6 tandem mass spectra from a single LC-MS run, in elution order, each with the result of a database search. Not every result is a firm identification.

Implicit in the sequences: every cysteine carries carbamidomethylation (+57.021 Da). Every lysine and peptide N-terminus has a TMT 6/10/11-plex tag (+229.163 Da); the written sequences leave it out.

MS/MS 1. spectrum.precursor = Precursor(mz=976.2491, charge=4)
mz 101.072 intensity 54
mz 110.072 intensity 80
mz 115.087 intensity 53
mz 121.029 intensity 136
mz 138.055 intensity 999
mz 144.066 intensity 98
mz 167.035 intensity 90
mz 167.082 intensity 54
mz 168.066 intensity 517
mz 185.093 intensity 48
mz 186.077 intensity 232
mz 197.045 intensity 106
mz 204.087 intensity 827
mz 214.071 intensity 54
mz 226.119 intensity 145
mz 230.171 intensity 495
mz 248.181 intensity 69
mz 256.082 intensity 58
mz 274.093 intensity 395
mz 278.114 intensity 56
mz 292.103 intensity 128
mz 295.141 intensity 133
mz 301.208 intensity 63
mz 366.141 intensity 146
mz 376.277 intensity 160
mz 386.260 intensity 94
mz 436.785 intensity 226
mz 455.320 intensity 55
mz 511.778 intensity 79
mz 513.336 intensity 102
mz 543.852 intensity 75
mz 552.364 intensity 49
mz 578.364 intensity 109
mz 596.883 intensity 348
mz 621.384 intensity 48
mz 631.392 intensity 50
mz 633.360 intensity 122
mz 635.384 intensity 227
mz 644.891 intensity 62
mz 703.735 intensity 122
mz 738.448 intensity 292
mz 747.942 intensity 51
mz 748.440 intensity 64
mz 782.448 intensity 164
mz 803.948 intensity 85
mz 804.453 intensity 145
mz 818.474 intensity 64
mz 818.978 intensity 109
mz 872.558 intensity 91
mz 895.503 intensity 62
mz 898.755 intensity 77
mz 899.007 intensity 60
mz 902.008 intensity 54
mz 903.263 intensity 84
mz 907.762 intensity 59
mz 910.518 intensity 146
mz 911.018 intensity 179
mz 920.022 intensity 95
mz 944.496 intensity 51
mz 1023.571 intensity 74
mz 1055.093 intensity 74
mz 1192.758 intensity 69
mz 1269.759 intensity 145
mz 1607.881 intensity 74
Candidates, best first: {"AVKDTLS(ph)NPQS(ph)PQPSPYNS(ph)PKPQHK": "medium", "AVKDTLS(ph)NPQSPQPS(ph)PYNS(ph)PKPQHK": "very low", "AVKDT(ph)LSNPQS(ph)PQPSPYNS(ph)PKPQHK": "very low"}
From protein: E3 ubiquitin-protein ligase NEDD4-like (Nedd4l, Q8CFI0)
What each peak is, taking the likeliest candidate:
mz,ion
230.171,whole tag
596.883,y6^2+
738.448,y4
635.384,b8-98^2+
436.785,b4^2+
911.018,y12-98^2+ isotope
376.277,y1
910.518,y12-98^2+
1269.759,b8-98
818.978,y10-98^2+ isotope
578.364,b7-98^2+
513.336,y2
872.558,b4
110.072,imm H
543.852,b6^2+
1192.758,y6
818.474,y10-98^2+
748.440,b10-98^2+ isotope
301.208,b1
101.072,imm Q
747.942,b10-98^2+
631.392,y7-98^2+

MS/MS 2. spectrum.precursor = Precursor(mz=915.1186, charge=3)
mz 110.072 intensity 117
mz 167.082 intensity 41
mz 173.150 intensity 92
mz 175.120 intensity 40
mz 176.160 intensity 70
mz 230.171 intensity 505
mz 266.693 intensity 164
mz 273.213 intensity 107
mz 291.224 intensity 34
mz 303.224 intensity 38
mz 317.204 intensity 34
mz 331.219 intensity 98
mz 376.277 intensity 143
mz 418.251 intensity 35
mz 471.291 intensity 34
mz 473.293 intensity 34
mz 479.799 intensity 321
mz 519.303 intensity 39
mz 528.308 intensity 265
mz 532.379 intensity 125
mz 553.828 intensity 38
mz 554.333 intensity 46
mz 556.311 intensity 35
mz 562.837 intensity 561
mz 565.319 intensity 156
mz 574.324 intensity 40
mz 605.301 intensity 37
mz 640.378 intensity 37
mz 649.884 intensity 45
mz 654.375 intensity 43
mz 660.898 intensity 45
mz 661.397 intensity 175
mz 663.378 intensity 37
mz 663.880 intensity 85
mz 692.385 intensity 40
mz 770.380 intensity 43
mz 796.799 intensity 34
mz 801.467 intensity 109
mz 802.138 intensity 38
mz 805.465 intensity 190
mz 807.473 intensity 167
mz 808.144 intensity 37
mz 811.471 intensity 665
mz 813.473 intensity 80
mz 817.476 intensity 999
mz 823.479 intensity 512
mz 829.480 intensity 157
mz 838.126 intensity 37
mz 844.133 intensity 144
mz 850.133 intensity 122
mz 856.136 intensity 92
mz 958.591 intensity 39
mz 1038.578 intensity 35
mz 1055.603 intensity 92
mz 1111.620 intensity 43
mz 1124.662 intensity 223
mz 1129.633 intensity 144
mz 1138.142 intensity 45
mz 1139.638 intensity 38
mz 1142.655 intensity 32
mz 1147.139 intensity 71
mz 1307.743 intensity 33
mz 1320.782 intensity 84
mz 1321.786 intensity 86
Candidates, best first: {"TSS(ph)KESS(ph)PVPS(ph)PTLDRK": "very low", "TSSKES(ph)S(ph)PVPS(ph)PTLDRK": "very low", "TSS(ph)KES(ph)SPVPS(ph)PTLDRK": "very low"}
What each peak is, taking the likeliest candidate:
mz,ion
562.837,y8-98^2+
230.171,whole tag
479.799,y6^2+
1124.662,y8-98
266.693,y2^2+
376.277,y1
532.379,y2
331.219,b1
1321.786,y10-98 isotope
1320.782,y10-98
660.898,y10-98^2+
958.591,y6
303.224,a1
418.251,b2

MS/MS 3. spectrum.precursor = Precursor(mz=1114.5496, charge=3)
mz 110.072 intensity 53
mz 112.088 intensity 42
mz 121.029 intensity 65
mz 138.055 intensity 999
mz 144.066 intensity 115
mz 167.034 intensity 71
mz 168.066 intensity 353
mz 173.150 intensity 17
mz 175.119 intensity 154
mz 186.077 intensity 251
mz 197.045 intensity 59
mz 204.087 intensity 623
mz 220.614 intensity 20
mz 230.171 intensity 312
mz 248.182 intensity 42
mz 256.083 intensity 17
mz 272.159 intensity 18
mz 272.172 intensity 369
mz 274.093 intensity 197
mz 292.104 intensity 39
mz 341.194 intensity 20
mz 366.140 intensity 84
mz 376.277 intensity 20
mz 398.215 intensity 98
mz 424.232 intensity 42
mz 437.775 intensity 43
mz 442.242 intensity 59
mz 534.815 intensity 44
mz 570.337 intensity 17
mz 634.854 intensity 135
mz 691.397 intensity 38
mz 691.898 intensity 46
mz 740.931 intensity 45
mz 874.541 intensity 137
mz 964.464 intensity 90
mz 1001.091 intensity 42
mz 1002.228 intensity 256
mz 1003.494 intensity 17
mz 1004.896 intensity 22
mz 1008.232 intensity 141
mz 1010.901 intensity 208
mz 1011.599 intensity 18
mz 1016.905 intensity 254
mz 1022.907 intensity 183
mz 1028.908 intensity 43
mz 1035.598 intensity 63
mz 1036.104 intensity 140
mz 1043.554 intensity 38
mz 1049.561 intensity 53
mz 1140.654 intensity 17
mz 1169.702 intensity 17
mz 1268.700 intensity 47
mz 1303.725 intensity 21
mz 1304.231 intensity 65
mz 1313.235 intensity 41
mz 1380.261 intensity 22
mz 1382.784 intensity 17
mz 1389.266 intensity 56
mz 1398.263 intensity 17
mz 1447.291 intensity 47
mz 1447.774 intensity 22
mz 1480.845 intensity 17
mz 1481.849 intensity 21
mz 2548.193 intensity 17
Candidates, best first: {"AKTDHGAEIVYKS(ph)PVVS(ph)GDTS(ph)PR": "fairly high"}
Elemental formula: C128[13C]12H231N33[15N]3O51P3; Theoretical neutral mass: 3340.6115 Da; From protein: Microtubule-associated protein tau (Mapt, P10637)
What each peak is:
mz,ion
272.172,y2
230.171,whole tag
175.119,y1
1036.104,b13-98^2+ isotope
874.541,b4
634.854,b8^2+
1035.598,b13-98^2+
442.242,y4-98
110.072,imm H
1268.700,b8
691.898,b9^2+ isotope
740.931,b10^2+
534.815,b6^2+
437.775,b4^2+
1001.091,b12^2+
112.088,imm R-17
691.397,b9^2+
1481.849,b10 isotope
341.194,y3-98
1011.599,b5
570.337,b7^2+
1480.845,b10

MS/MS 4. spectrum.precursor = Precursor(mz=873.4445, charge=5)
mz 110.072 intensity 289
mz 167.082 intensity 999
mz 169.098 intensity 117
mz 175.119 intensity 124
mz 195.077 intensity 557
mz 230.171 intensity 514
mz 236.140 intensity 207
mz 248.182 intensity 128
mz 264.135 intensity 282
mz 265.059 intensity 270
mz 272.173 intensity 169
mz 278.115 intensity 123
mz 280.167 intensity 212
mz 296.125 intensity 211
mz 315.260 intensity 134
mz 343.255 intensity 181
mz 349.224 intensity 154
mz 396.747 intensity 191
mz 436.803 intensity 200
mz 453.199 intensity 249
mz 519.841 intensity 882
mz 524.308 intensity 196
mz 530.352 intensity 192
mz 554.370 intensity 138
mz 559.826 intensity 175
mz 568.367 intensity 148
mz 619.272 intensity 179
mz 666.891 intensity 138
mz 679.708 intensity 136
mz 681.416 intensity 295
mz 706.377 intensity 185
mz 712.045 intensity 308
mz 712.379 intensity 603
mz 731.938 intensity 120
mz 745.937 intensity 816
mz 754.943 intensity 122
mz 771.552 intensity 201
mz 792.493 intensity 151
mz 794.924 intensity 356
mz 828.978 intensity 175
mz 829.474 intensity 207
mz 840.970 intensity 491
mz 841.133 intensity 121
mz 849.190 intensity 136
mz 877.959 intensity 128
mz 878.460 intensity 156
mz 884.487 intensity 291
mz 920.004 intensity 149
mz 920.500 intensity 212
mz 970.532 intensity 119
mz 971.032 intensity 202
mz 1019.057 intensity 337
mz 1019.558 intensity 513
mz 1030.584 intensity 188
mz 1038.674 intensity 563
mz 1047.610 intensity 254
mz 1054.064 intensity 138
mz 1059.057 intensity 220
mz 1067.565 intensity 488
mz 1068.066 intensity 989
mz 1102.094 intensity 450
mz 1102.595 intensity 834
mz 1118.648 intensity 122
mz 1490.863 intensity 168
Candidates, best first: {"IAKTPS(ph)PPEEPS(ph)PLPS(ph)PTASPNHTLAPASPAPVRPR": "medium", "IAKT(ph)PSPPEEPS(ph)PLPS(ph)PTASPNHTLAPASPAPVRPR": "very low"}
What each peak is, taking the likeliest candidate:
mz,ion
519.841,b6-98^2+
1102.595,y22-98^2+ isotope
745.937,b10-98^2+
1038.674,b6-98
230.171,whole tag
1019.558,y20^2+ isotope
840.970,y16^2+
1102.094,y22-98^2+
794.924,b10^2+
1019.057,y20^2+
681.416,b9-98^2+
884.487,y17^2+
110.072,imm H
265.059,internal PS(ph)
1047.610,y10
453.199,internal PPEE
920.500,y18^2+ isotope
971.032,y19^2+ isotope
771.552,b3
436.803,b4^2+
524.308,y10^2+
530.352,internal AKT
396.747,y7^2+
1030.584,y10-17
343.255,b1
559.826,y11^2+
272.173,y2
1490.863,b10-98
878.460,b12-98^2+ isotope
792.493,y7
920.004,y18^2+
568.367,b7-98^2+
666.891,y13^2+
679.708,y20^3+
315.260,a1
877.959,b12-98^2+
175.119,y1
1118.648,y11
970.532,y19^2+
169.098,internal AP

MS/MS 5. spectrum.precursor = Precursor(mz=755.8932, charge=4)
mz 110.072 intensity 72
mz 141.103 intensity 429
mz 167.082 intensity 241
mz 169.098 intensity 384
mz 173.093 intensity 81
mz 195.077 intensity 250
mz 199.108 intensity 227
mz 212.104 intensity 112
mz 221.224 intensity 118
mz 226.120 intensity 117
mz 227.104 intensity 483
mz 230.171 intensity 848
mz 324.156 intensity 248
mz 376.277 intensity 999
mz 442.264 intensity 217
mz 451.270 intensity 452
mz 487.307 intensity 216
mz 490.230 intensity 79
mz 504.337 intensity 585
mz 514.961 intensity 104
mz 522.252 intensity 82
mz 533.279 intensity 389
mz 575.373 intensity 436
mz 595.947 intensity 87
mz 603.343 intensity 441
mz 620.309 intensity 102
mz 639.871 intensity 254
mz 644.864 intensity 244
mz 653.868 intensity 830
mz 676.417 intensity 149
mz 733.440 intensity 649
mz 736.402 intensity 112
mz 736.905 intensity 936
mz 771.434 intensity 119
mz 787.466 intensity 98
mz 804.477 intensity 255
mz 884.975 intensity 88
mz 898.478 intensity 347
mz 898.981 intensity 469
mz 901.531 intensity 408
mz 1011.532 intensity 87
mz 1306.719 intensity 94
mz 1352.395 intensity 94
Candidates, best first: {"T(ph)SN(deam)SVEKTPSPPEPEPAGTAQK": "fairly high"}
Elemental formula: C119[13C]12H214N28[15N]3O47P; Theoretical neutral mass: 3019.5360 Da; From protein: Breast carcinoma-amplified sequence 1 homolog (Bcas1, Q80YN3)
What each peak is:
mz,ion
376.277,y1
736.905,b10-98^2+
230.171,whole tag
733.440,y5
504.337,y2
227.104,internal PE
898.981,b13-98^2+ isotope
451.270,y7^2+
575.373,y3
141.103,internal PA-28
901.531,y7
169.098,internal PA
898.478,b13-98^2+
804.477,y6
324.156,internal PPE
644.864,b8-98^2+
199.108,internal TP
442.264,y7-18^2+
487.307,y2-17
676.417,y4
226.120,internal PAG
1011.532,b15-98^2+
173.093,internal TA

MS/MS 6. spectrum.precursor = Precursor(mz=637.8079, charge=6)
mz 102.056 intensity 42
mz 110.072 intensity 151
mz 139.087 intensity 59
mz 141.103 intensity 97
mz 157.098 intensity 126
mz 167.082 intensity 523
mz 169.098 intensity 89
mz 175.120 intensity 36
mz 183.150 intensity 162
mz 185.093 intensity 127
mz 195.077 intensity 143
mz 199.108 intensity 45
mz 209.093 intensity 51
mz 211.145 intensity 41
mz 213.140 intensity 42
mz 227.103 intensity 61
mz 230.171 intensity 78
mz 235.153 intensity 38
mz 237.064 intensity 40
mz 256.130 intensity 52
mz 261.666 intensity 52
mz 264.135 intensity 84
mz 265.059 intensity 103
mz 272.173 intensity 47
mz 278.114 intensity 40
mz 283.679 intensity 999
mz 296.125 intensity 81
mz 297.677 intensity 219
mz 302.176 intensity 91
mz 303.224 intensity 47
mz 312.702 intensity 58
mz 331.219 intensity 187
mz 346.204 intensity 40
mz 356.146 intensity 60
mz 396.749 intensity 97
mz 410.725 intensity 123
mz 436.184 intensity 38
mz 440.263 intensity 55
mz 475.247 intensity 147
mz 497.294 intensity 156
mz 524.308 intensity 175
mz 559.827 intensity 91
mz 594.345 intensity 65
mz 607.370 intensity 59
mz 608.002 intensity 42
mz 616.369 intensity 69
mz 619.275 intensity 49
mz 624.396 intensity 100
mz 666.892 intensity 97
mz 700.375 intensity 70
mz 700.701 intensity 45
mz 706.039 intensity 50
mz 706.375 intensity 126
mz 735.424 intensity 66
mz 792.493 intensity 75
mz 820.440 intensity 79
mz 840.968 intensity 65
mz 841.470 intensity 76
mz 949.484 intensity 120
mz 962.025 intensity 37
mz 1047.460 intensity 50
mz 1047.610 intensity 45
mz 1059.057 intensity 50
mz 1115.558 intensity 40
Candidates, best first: {"TPS(ph)PPEEPSPLPS(ph)PTAS(ph)PNHTLAPASPAPVRPR": "very low", "TPS(ph)PPEEPS(ph)PLPSPTAS(ph)PNHTLAPASPAPVRPR": "very low", "TPS(ph)PPEEPS(ph)PLPS(ph)PTASPNHTLAPASPAPVRPR": "very low"}
What each peak is, taking the likeliest candidate:
mz,ion
331.219,b1
524.308,y10^2+
497.294,b3-98
110.072,imm H
949.484,b7-98
624.396,y5
396.749,y7^2+
666.892,y13^2+
559.827,y11^2+
820.440,b6-98
230.171,whole tag
841.470,y16^2+ isotope
792.493,y7
616.369,y12^2+
735.424,y14^2+
840.968,y16^2+
594.345,b4-98
356.146,internal PEE
607.370,y5-17
312.702,y5^2+
440.263,y8^2+
256.130,internal PAS
1047.460,b7
303.224,a1
272.173,y2
1047.610,y10
102.056,imm E
175.120,y1

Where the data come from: Origin (species): Mus musculus. Urea lysis, trypsin digestion, TMT 6/10-plex labelling, pTyr IP plus IMAC, pSer/pThr motif IP, high-pH fractionation, Fe-NTA; nanoLC-MS/MS on Q Exactive Plus/HF-X Orbitrap, HCD. Recorded for this sample: method: TMT labelled, phosphopeptide enrichment, LC-MS/MS. Digestion of the proteins employed trypsin. Fragment ions were generated by HCD.